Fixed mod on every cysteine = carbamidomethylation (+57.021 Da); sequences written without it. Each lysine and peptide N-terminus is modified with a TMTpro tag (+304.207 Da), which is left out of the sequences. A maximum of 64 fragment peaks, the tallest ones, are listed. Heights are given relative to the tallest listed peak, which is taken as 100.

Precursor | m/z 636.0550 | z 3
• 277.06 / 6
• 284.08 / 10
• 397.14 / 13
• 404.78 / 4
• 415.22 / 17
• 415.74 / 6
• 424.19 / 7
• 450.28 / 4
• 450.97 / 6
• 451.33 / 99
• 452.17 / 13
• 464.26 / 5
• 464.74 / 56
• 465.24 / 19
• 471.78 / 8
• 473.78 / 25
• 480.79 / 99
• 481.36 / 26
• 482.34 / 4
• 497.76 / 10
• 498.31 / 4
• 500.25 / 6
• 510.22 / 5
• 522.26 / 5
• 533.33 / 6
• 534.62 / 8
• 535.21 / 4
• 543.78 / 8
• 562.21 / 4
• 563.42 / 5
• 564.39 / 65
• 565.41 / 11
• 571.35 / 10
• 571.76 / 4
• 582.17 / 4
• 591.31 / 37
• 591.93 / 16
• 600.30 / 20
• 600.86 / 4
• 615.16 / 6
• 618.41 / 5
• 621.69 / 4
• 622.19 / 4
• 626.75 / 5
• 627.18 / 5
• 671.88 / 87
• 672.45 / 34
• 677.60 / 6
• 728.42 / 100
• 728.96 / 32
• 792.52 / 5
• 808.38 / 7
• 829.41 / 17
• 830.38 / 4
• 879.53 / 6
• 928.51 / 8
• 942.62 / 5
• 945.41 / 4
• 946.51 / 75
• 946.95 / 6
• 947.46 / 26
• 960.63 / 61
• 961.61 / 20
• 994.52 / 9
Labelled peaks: y1 (451.33), y2 (564.39), y3 (677.60), y4 (792.52), y6 (960.63), y6++ (480.79), b2 (533.33), b7 (946.51), b7++ (473.78), b11++ (671.88), b12++ (728.42), y6-H2O++ (471.78), b6-H2O (829.41), b6-H2O++ (415.22), b7-H2O (928.51), b7-H2O++ (464.74), y1 13C (452.17), y2 13C (565.41), b6-H2O 13C (830.38), y6 13C (961.61)
First choice: EVVAGSVPADLLK (confidence 99%)
Elemental formula: C74[13C]14H150N16[15N]4O25
Error: -0.0 ppm
Matched intensity: 65%
Bonds covered: 6 of 12
Species: Streptomyces formicae
Precursor neutral mass: 1905.143 Da
Order taken from the database: E1-V2, V3-V7, P8-A9

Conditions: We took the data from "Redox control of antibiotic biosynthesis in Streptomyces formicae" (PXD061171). This one is from Streptomyces formicae. Recorded for this sample: material: whole-cell biomass; medium: SFM agar; time: 5 days growth. Proteins were proteolysed with trypsin. The instrument in this experiment was Orbitrap Eclipse; ions were fragmented by CID. Fragments were measured at unit resolution, so match them within 0.5 m/z.